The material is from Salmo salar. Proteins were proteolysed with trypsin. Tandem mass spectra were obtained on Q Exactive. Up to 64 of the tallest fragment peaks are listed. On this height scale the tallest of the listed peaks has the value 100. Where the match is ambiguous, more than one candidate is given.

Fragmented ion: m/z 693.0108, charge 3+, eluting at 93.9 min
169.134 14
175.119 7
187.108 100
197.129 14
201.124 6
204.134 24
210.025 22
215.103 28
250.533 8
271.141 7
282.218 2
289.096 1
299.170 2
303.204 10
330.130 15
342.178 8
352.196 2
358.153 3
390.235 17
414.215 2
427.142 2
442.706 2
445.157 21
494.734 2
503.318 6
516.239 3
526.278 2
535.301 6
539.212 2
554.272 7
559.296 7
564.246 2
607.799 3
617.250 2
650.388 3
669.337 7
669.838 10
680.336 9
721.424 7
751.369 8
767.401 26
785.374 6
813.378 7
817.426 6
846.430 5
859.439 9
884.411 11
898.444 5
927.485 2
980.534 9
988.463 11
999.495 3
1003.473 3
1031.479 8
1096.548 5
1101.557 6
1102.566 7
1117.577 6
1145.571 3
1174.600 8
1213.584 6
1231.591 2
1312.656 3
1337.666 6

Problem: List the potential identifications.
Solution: DVDDVPVYGHC[Carbamidomethyl]VAFISVGK
Conf.: high, 90%

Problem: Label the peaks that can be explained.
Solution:
y2	204.13
y3	303.20
y4	390.24
y5	503.32
y6	650.39
y7	721.42
y10	1117.58
y10(2+)	559.30
y11	1174.60
y12	1337.67
y12(2+)	669.34
y14(2+)	767.40
b2	215.10
b3	330.13
b4	445.16
b4-H2O	427.14
a2	187.11
internal VP-CO	169.13
internal VP	197.13
internal IS	201.12
internal YGH	358.15
internal PVYGH	554.27
y12(2+) isotope	669.84

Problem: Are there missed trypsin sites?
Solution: No, none.

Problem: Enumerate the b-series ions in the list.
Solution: b2, b3 and b4.

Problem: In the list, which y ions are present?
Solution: y2, y3, y4, y5, y6, y7, y10, y11, y12 and y14.

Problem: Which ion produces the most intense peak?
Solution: m/z 187.108 is due to a2, that is, the first 2 residues (DV), charge 1+, minus CO.